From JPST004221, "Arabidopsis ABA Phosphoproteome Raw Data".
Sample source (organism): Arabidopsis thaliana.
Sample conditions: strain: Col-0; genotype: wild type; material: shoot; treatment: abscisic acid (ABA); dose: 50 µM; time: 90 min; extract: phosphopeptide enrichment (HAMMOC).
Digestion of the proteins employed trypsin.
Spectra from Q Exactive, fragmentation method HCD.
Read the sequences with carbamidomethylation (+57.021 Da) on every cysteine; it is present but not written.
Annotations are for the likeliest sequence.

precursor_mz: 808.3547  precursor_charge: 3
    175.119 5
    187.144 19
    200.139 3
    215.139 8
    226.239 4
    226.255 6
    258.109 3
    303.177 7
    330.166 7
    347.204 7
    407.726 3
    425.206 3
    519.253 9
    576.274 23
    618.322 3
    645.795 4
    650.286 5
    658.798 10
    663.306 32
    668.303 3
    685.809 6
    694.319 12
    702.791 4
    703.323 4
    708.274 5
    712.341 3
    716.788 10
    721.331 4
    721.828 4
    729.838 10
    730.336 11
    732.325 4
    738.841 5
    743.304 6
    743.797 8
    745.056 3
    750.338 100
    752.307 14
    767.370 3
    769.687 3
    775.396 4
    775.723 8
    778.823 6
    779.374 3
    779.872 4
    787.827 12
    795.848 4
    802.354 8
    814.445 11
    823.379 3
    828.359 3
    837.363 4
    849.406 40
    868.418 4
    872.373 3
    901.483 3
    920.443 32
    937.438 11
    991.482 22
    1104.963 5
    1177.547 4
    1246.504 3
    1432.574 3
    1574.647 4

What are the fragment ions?
y1 175.119
a2 187.144
b2 215.139
int. GEA 258.109
b3 330.166
y3 347.204
y9²⁺ 425.206
y5 519.253
y6 576.274
y7 663.306
b14-H3PO4²⁺ 703.323
b13-NH3²⁺ 708.274
b13²⁺ 716.788
y8-H2O 732.325
b15-H3PO4²⁺ 738.841
b14-H2O²⁺ 743.304
b14-NH3²⁺ 743.797
y8 750.338
b14²⁺ 752.307
b7 767.370
b15-H2O²⁺ 778.823
b15²⁺ 787.827
p-H2O³⁺ 802.354
y18-H3PO4²⁺ 823.379
b16-H2O²⁺ 828.359
b16²⁺ 837.363
y9 849.406
b8 868.418
y10 920.443
b9-H3PO4 937.438
y11 991.482
y22²⁺ 1104.963
y13 1177.547
b11 1246.504
b13 1432.574
b15 1574.647

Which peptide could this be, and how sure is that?
TLDVNHSTS(+79.97)PNGEAAVSSGGDTAR (0.98)

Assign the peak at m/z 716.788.
At m/z 716.788: b13²⁺, corresponding to the first 13 residues (TLDVNHSTSPNGE), charge 2+.

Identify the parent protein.
Paired amphipathic helix protein Sin3-like 1 (SNL1, Q9SRH9), residues 762 to 785 (not unique: other genes encoding it, 4).

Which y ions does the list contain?
y1, y3, y5, y6, y7, y8, y9, y10, y11, y13 and y22.

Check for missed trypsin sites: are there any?
None.